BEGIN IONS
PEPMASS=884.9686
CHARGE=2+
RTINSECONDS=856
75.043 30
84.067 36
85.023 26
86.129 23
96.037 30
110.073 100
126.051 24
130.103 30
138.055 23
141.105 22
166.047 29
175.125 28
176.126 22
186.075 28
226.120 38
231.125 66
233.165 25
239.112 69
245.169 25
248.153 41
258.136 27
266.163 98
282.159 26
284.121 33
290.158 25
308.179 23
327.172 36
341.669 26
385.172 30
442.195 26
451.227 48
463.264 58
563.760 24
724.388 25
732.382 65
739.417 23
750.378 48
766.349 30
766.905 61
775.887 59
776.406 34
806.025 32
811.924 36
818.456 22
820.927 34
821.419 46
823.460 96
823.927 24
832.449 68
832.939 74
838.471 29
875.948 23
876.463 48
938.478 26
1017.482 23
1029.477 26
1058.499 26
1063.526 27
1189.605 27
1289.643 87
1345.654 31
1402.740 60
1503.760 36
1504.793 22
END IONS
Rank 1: KHTLTWARPDGSISIS
Estimated confidence: 99%
Modifications: none
Elemental formula: C78H125N23O24
Calculated mass: 1767.9268 Da
Error: -2.3 ppm
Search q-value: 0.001
Organism: Apis mellifera
Precursor neutral mass: 1767.923 Da
Peptide ends: one end was not made by the enzyme
Interpreted peaks: 110.073: imm. H, 239.112: int HT, 248.153: b2-H2O, 266.163: b2, 463.264: b4-NH3, 732.382: b13++, 750.378: b6-NH3, 766.905: b14-H2O++, 775.887: b14++, 811.924: y15-H2O++, 820.927: y15++, 821.419: b7-NH3, 823.460: b15-H2O++, 823.927: b15-NH3++, 832.449: b15++, 832.939: b15++ iso1, 838.471: b7, 875.948: precursor-H2O++, 876.463: precursor-NH3++, 1189.605: b10-NH3, 1289.643: y12, 1402.740: y13, 1503.760: y14

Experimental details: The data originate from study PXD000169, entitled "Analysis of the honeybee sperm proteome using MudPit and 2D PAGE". The analysed material came from Apis mellifera. Recorded for this sample: material: sperm; time: adult male, 2-3 weeks after emergence; method: MudPIT, strong cation exchange then C18, Agilent QTOF. The peptides come from proteins digested with trypsin.